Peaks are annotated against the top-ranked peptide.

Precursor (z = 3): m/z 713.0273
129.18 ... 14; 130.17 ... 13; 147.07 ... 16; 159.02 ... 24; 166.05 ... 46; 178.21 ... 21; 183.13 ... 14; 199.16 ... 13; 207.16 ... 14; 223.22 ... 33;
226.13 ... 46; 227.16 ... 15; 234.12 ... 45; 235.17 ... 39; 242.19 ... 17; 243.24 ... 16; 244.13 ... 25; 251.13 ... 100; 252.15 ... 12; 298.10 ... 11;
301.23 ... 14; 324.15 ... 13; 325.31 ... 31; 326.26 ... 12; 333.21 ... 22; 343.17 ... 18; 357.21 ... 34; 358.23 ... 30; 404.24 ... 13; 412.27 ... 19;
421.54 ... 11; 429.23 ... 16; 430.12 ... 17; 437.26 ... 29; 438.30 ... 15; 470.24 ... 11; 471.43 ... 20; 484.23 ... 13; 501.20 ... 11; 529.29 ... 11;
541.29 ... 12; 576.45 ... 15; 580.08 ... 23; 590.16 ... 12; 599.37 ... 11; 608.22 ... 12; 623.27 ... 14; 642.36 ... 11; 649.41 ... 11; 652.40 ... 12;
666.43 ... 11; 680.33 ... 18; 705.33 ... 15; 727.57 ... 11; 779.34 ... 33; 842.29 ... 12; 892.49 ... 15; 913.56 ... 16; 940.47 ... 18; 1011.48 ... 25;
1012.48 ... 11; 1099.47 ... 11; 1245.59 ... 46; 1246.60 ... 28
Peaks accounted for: y1 147.07 | immonium W 159.02 | a2 223.22 | b2 251.13 | y2 333.21 | y3 404.24 | b3 437.26 | y4 541.29 | b11++ 599.37 | y11++ 623.27 | y5-H2O or a6 652.40 | b6 680.33 | b7 779.34 | b8 892.49 | y8 940.47 | y9 1011.48 | y11 1245.59 | y11 isotope 1246.60
Putative peptide: LHWGGEVIPHAAAQEHAWK
Match confidence: almost certain
Modified residues: none
Theoretical neutral mass: 2136.0653 Da
Mass error: -2.5 ppm
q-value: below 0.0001
Observed mass: 2136.060 Da
Order taken from the database: L1-H2, G4-E6, P9-H10, A12-E15

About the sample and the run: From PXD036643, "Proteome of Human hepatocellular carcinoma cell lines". The sample derives from Homo sapiens. Sample details: run type: fraction series; strain: HCCLM3; material: cultured cells; health: hepatocellular carcinoma; medium: DMEM with 10% fetal bovine serum; extract: whole-cell lysate tryptic peptides, high-pH reversed-phase fractionated; fraction: 5. Digestion was done with trypsin. Setup: Q Exactive HF, HCD. Fragment masses are of low resolution, good to about 0.5 m/z.